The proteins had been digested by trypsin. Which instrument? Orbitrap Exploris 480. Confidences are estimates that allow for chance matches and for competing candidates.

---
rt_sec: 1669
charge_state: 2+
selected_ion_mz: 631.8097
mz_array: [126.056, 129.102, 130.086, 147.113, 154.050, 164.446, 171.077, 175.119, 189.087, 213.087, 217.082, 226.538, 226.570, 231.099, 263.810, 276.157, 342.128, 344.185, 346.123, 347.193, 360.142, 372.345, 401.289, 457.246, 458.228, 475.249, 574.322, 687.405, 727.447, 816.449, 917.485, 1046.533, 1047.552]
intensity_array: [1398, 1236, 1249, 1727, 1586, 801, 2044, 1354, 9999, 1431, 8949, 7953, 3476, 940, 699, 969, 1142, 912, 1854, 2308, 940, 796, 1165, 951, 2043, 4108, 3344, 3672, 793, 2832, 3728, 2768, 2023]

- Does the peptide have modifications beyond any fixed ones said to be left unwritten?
  The answer is no.

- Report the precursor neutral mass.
  Taking the proton mass 1.00728 off the m/z and then multiplying by 2 gives 1261.605 Da.

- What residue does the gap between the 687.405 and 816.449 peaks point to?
  The residue mass of glutamate (E) is 129.043, which matches the gap of 129.044.

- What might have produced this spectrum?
  SEETELVQAEK - 99%

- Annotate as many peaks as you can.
  129.10,y1-H2O
130.09,y1-NH3
147.11,y1
189.09,a2
213.09,int. ET-H2O
217.08,b2
231.10,int. ET
276.16,y2
342.13,int. EET-H2O
344.19,int. TEL
346.12,b3
347.19,y3
360.14,int. EET
457.25,y4-H2O
458.23,y4-NH3
475.25,y4
574.32,y5
687.41,y6
816.45,y7
917.49,y8
1046.53,y9

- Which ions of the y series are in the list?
  y1, y2, y3, y4, y5, y6, y7, y8 and y9.